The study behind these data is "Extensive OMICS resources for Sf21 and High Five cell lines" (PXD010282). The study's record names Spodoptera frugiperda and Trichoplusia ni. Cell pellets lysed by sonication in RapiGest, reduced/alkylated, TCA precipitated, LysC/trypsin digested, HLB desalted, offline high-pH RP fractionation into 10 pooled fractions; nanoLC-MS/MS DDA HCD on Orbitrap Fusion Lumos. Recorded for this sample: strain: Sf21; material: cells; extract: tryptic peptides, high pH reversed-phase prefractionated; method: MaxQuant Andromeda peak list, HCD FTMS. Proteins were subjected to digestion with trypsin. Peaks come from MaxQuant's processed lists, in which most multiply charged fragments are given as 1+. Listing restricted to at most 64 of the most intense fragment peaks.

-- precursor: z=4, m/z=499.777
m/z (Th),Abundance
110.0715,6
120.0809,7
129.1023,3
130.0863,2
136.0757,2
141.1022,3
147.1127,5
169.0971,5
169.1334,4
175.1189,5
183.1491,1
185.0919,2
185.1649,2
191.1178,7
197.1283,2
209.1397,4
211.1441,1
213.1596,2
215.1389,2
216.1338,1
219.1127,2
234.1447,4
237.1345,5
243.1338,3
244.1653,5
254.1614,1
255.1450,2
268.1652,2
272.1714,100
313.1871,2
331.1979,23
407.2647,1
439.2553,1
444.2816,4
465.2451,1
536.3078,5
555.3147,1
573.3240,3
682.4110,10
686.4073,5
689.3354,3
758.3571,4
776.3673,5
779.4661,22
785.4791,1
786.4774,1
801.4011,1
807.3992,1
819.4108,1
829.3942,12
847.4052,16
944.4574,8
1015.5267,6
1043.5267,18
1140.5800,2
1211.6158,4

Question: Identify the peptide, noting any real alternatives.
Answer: HVIDSHSAPVPAVLEIPSK
ID confidence: 0.99

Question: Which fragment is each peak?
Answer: 110.0715 is immonium H; 129.1023 is y1-H2O; 130.0863 is y1-NH3; 147.1127 is y1; 209.1397 is a2; 216.1338 is y2-H2O; 234.1447 is y2; 237.1345 is b2; 268.1652 is internal APV; 313.1871 is y3-H2O; 331.1979 is y3; 444.2816 is y4; 465.2451 is b4; 555.3147 is y5-H2O; 573.3240 is y5; 686.4073 is y6; 689.3354 is b6; 758.3571 is b7-H2O; 776.3673 is b7; 785.4791 is y7; 819.4108 is a8; 829.3942 is b8-H2O; 847.4052 is b8; 944.4574 is b9; 1015.5267 is a10; 1043.5267 is b10; 1140.5800 is b11; 1211.6158 is b12

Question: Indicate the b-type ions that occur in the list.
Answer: b2, b4, b6, b7, b8, b9, b10, b11 and b12.

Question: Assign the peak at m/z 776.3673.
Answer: The signal at m/z 776.3673 is annotated b7: the first 7 residues (HVIDSHS), charge 1+.